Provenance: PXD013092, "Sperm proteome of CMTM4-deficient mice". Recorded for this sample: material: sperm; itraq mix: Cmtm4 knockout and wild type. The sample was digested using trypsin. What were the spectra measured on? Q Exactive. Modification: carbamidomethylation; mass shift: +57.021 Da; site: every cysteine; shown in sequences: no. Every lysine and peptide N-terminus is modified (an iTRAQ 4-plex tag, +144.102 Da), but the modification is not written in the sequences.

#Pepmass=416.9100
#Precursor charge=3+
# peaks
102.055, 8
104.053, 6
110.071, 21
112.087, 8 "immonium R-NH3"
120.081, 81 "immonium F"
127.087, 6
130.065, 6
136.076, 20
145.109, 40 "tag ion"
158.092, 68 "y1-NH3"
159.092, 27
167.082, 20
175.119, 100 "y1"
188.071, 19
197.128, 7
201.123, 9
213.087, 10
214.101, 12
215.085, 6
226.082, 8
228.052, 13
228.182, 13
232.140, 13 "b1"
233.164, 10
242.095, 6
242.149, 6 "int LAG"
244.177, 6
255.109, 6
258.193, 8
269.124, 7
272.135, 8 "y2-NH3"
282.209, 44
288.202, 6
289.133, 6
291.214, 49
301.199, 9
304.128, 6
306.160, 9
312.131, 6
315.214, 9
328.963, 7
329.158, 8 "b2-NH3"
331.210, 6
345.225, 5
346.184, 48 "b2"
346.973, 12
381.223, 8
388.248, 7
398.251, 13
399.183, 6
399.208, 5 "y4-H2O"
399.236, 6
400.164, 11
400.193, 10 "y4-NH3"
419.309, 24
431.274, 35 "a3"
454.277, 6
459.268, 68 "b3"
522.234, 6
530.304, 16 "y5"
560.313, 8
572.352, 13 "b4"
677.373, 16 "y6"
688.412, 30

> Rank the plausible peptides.
SNLIFLAGNR (99%)

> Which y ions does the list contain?
y1, y5 and y6.

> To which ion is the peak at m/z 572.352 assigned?
The peak at m/z 572.352 comes from b4, that is, the first 4 residues (SNLI), charge 1+.

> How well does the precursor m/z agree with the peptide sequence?
m/z calculated: 416.9109. Resulting error: -2.1 ppm.